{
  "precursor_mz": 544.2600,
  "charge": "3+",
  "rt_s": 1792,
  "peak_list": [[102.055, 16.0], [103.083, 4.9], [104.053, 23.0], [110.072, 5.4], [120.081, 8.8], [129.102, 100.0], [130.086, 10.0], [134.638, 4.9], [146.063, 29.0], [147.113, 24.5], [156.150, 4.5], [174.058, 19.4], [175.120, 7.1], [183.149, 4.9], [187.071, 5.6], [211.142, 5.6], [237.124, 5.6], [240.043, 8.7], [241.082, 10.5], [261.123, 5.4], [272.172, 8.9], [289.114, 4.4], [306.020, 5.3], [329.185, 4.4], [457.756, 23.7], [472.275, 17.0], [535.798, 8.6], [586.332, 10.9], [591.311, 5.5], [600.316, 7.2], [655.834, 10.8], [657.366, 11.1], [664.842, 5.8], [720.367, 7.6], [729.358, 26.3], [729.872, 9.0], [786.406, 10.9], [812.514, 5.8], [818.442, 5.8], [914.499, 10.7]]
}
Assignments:
* 175.120 = y1 +R
* 272.172 = y2 +P
* 586.332 = y5 +GEK
* 657.366 = y6 +A
* 329.185 = y6(2+)
* 786.406 = y7 +E
* 914.499 = y8 +K
* 457.756 = y8(2+)
* 535.798 = y10(2+) +GV
* 600.316 = y11(2+) +E
* 664.842 = y12(2+) +E
* 729.358 = y13(2+) +E
* 174.058 = b1 +[+42.0106]-M
* 591.311 = y11-H2O(2+)
* 655.834 = y12-H2O(2+)
* 720.367 = y13-H2O(2+)
* 146.063 = a1
* 187.071 = int. EG
* 102.055 = Imm-E
* 104.053 = Imm-M
Match: [+42.0106]-MEEEGVKEAGEKPR, 90%
PTMs: acetylation on the N-terminus
Precursor error: -5.3 ppm
Explained intensity: 50%
Backbone bonds with an ion: 10 of 13
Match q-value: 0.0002

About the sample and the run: The sample originates from Homo sapiens. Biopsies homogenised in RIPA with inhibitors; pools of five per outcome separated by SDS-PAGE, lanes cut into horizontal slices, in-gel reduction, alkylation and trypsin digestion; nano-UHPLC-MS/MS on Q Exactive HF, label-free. Conditions of this sample: run type: fraction series; material: kidney cortex biopsy, pooled; fraction: gel slice 11. Enzymatic digestion was performed using trypsin. Acquisition was done on Q Exactive HF.